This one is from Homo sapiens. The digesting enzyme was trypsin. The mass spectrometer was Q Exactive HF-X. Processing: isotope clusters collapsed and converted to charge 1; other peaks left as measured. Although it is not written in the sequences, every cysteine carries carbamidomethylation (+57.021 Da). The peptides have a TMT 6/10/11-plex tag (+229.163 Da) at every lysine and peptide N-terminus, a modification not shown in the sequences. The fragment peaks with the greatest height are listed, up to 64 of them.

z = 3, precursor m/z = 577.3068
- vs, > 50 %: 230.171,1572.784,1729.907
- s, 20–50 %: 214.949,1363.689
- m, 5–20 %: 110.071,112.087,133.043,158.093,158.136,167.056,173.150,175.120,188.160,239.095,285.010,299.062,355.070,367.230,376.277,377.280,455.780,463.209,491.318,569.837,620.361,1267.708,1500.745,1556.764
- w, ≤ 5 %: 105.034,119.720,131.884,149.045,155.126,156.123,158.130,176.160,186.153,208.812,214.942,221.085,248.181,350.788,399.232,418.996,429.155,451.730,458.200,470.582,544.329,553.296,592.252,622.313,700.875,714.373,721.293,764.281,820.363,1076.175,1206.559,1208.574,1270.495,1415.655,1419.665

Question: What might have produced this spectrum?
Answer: HGEKVEECQR [99%]

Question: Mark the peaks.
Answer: 1729.907 -> prec, 230.171 -> cleaved tag, 1363.689 -> y9, 175.120 -> y1, 1267.708 -> b7, 367.230 -> b1, 455.780 -> b4^2+, 569.837 -> b6^2+, 463.209 -> y3, 110.071 -> H immonium, 112.087 -> R-NH3 immonium, 158.093 -> y1-NH3, 133.043 -> C(cam) immonium, 721.293 -> y5, 820.363 -> y6, 544.329 -> int. GEK, 553.296 -> b3, 714.373 -> b8^2+, 592.252 -> y4

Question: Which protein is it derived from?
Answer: Plectin (PLEC, Q15149), residues 1398 to 1407.

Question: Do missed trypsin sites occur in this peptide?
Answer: Cleavage was missed after K4, for a total of 1.